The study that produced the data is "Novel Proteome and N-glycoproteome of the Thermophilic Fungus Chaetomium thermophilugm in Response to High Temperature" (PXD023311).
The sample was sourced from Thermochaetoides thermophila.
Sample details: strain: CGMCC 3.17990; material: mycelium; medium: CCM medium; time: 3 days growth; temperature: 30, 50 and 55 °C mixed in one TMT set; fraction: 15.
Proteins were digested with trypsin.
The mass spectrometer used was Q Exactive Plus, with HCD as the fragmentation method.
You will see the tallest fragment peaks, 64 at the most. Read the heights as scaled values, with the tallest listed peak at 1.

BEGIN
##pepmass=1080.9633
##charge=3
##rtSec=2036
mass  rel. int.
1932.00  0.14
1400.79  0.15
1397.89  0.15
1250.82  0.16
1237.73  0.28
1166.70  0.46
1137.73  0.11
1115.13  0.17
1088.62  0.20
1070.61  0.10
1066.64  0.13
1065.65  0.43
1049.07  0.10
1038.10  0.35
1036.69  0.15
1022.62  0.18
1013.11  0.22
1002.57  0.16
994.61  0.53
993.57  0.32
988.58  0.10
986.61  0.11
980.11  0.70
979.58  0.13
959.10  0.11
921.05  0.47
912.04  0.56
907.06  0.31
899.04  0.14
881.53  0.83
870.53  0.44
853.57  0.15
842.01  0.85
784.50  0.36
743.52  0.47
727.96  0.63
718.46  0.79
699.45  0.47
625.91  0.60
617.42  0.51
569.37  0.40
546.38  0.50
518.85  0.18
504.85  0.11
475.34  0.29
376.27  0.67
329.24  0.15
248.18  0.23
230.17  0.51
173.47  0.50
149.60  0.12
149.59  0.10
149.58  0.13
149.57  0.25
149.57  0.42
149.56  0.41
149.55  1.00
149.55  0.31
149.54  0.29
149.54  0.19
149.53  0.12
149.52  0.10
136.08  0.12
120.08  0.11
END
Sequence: no confident match